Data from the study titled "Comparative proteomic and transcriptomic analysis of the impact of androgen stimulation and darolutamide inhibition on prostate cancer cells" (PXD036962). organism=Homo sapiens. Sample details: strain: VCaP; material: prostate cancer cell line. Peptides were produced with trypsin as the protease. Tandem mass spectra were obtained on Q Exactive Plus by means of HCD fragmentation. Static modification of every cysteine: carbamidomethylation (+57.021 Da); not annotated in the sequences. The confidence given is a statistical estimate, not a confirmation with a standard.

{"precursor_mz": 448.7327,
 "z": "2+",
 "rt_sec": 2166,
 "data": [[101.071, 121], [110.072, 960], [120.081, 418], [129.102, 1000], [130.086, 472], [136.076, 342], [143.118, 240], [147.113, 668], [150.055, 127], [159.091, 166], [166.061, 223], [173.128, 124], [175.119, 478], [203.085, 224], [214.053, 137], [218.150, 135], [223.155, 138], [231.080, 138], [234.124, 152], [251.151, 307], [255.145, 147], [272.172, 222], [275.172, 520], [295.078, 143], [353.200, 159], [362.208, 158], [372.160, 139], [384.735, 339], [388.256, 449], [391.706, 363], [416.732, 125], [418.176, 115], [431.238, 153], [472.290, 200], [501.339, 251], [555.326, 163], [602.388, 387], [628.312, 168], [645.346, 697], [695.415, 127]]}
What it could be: {"M[Oxidation]M[Oxidation]TILGAK": "99%"}
PTMs: oxidation on M1 and oxidation on M2; Theoretical neutral mass: 895.4507 Da; Bond coverage: 6 of 7; Organism: Homo sapiens; Neutral mass: 895.451 Da; Residues whose order the peaks leave open: none
Annotation: y1 at 147.113, y2 at 218.150, y3 at 275.172, y4 at 388.256, y5 at 501.339, y6 at 602.388, b2 at 295.078, y1-H2O at 129.102, y1-NH3 at 130.086, b2-CH4SO at 231.080, p-CH4SO++ at 416.732